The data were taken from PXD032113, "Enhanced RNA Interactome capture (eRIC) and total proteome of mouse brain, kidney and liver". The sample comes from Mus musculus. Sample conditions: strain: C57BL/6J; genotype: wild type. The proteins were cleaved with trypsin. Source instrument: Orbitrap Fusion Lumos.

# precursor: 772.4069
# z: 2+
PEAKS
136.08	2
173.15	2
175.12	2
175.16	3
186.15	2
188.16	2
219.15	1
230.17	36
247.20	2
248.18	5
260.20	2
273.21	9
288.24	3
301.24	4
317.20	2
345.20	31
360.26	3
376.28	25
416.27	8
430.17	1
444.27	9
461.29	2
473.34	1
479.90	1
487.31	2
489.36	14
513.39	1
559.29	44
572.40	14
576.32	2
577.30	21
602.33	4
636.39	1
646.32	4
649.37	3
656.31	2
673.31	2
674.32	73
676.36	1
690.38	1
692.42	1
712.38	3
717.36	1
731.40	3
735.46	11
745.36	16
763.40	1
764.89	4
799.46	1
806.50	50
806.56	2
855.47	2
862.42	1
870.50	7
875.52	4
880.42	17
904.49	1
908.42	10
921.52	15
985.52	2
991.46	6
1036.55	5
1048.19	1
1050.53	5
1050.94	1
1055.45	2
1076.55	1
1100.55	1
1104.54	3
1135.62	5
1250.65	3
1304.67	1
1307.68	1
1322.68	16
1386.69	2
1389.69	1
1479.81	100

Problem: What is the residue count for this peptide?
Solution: 9 residues long.

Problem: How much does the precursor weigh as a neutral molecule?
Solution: From (m/z − 1.00728) × 2 we get 1542.799 Da.

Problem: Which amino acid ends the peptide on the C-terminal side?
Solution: K = lysine.

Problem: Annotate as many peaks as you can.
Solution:
y1 376.28
y2 489.36
y3 636.39
y4 799.46
y5 870.50
y6 985.52
y7 1100.55
b1 345.20
b2 444.27
b3 559.29
b4 674.32
b5 745.36
b6 908.42
b7 1055.45
y3-CH4SO 572.40
y4-CH4SO 735.46
y5-CH4SO 806.50
y6-CH4SO 921.52
y7-CH4SO 1036.55
y8-CH4SO 1135.62
b4-H2O 656.31
b7-CH4SO 991.46
b8-CH4SO 1104.54
a1 317.20
a2 416.27
a4 646.32
a5 717.36
a6 880.42
prec-H2O^2 763.40
imm(Y) 136.08
intact tag 230.17

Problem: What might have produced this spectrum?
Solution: [TMT6plex]-DVDN[Deamidated]AYM[Oxidation]IK[TMT6plex]
Conf.: 0.99